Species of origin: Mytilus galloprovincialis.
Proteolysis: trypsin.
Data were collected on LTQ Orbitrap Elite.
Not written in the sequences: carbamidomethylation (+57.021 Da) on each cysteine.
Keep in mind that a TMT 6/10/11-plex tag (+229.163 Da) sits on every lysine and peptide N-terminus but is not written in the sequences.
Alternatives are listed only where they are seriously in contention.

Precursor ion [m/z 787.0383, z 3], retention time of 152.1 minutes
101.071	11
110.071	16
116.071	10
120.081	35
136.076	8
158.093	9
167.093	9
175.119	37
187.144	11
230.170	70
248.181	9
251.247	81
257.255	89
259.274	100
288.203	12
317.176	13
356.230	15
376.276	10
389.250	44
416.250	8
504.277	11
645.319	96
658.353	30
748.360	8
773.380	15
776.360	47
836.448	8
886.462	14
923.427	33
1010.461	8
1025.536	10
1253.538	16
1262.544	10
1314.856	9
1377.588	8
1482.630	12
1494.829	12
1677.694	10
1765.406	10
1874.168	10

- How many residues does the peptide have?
  17 residues.

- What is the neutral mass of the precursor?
  The value is 2358.093 Da, the product of (m/z − 1.00728) and 3.

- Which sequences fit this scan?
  {"WNDMFSQDRLDAM[+15.9949]DTLR": "almost certain, 99%"}

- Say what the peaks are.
  101.07 imm Q | 120.08 imm F | 158.09 y(1)-NH3 | 175.12 y(1) | 230.17 tag ion | 288.20 y(2) | 389.25 y(3) | 416.25 b(1) | 504.28 y(4) | 645.32 b(3) | 658.35 y(6)-CH4SO | 748.36 a(4) | 773.38 y(7)-CH4SO | 776.36 b(4) | 886.46 y(8)-CH4SO | 923.43 b(5) | 1010.46 b(6) | 1253.54 b(8)

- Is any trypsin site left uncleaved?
  1, namely after R9.